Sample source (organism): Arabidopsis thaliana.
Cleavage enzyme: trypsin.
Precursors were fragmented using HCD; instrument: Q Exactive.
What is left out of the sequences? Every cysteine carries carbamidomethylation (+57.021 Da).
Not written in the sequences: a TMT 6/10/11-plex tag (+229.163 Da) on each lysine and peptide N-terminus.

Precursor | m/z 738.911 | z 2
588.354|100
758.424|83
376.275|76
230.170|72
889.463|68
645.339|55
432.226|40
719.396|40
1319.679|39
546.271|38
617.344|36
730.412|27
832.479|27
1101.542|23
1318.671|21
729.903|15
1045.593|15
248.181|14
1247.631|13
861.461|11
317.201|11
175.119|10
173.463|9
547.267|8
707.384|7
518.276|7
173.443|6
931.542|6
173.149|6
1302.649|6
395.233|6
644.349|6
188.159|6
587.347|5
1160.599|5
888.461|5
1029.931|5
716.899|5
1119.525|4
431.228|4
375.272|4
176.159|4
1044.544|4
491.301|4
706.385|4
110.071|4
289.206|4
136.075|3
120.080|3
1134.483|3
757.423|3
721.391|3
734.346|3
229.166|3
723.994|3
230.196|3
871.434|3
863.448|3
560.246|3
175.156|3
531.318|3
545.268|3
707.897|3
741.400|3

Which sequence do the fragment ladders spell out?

Given a precursor m/z of 738.911 and a charge of 2+, the neutral mass equals 1475.807 Da.

In the y series, reading runs from the C-terminus and begins at water plus a proton (19.018):
y1 376.275: +357.257 = K(+229.16)
y2 491.301: +115.026 = D
y3 588.354: +97.053 = P
y4 719.396: +131.042 = M
y5 832.479: +113.083 = L/I
y6 931.542: +99.063 = V
y7 1045.593: +114.051 = N
Mass difference, last y ion to MH+: 431.22 = possibly A + M, or D + S, after taking off the terminal +229.16 (order not shown)

In the b series, reading runs from the N-terminus and begins at a proton (1.007):
b1 317.201: +316.194 = S with the terminal +229.16
b2 432.226: +115.025 = D
b3 546.271: +114.045 = N
b4 645.339: +99.068 = V
b5 758.424: +113.085 = L/I
b6 889.463: +131.039 = M
b8 1101.542: +212.079 = possibly D + P (order not shown)
From the final b ion to the whole peptide (MH+ minus water): 357.26 = K(+229.16)

matched_peptide = SDNVLMPDK; calculated_mass = 1475.806 Da. The steps do not tell L from I, so the letters chosen there are not shown by the ladders.

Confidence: 0.99
Annotation:
230.170 intact tag
289.206 a1
317.201 b1
376.275 y1
432.226 b2
491.301 y2
518.276 a3
546.271 b3
588.354 y3
617.344 a4
645.339 b4
719.396 y4
729.903 precursor-H2O++
741.400 b5-NH3
758.424 b5
832.479 y5
889.463 b6
931.542 y6
1045.593 y7
1101.542 b8